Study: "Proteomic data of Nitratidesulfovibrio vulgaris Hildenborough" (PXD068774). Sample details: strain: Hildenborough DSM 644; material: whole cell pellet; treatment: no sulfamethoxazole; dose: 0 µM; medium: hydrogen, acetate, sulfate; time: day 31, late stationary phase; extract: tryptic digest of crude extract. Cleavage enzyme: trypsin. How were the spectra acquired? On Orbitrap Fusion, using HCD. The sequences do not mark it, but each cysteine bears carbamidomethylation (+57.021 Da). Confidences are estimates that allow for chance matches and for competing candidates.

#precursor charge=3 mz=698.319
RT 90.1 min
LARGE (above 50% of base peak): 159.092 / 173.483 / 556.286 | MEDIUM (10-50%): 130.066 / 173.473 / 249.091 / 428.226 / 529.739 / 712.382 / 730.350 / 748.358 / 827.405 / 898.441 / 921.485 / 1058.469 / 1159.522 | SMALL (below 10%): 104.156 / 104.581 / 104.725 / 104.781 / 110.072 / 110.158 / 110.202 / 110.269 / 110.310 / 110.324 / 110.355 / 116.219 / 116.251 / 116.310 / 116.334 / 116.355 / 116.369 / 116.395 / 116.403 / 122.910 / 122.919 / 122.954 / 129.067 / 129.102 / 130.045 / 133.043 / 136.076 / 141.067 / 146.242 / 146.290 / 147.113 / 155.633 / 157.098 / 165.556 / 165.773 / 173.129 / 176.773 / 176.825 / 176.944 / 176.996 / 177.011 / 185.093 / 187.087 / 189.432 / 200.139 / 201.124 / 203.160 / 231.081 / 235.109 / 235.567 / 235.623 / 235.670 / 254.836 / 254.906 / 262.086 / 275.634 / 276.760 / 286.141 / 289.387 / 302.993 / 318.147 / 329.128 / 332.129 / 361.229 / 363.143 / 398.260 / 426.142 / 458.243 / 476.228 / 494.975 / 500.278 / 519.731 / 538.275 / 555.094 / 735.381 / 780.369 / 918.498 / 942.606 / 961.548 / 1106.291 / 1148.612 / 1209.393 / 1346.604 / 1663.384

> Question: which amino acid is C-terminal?
Lysine, i.e. K.

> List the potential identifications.
M(ox)TTVEGLWTCADGVGASGHK
Conf.: very strong, 99%

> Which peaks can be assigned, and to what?
147.113 = y1 +K, 428.226 = y4 +SGH, 556.286 = y6 +GA, 712.382 = y8 +GV, 827.405 = y9 +D, 898.441 = y10 +A, 1058.469 = y11 +C, 529.739 = y11++, 1159.522 = y12 +T, 249.091 = b2 +M(ox)T, 748.358 = b7, 129.102 = y1-H2O, 538.275 = y6-H2O, 185.093 = b2-CH4SO, 231.081 = b2-H2O, 286.141 = b3-CH4SO, 332.129 = b3-H2O, 730.350 = b7-H2O, 129.067 = internal GA, 157.098 = internal GV, 173.129 = internal TV-CO, 201.124 = internal TV, 262.086 = internal TC, 458.243 = internal GLWT, 110.072 = H immonium, 133.043 = C(cam) immonium, 159.092 = W immonium

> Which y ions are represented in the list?
y1, y4, y6, y8, y9, y10, y11 and y12.